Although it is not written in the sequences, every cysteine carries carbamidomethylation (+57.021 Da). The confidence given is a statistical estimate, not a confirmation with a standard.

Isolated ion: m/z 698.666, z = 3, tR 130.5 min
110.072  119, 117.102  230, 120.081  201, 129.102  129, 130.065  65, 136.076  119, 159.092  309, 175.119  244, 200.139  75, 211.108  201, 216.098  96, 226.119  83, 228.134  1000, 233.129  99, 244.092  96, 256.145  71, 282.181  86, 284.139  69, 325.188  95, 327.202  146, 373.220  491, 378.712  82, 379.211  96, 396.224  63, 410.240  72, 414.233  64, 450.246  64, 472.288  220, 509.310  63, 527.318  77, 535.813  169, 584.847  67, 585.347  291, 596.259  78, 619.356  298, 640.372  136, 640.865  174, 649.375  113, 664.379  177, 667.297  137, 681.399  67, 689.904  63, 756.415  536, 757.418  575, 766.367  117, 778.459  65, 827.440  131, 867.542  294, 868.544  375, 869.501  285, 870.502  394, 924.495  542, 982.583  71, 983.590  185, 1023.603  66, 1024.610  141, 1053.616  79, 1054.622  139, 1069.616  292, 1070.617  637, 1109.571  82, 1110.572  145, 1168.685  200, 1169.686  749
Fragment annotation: {"175.119": "y1", "450.246": "y3", "664.379": "y5", "827.440": "y6", "924.495": "y7", "1110.572": "y8", "244.092": "b2", "216.098": "a2", "120.081": "Imm-F", "136.076": "Imm-Y", "159.092": "Imm-W"}
Leading candidate: NEWGTNQGPWPYTIFQR (0.90)
Formula: C97H132N26O27
Monoisotopic mass: 2092.9755 Da
Backbone bonds with an ion: 7 of 16
Protein match: Astrotactin-1 (Astn1, Q61137)
Order not shown by the fragments: N1-E2, W3-P9, T13-I14, F15-Q16

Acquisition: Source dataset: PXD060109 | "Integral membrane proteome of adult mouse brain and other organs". Organism: Mus musculus. The sample: genotype: wild type; material: forebrain; extract: integral membrane fraction (carbonate-extracted); time: adult. Digestion of the proteins employed trypsin.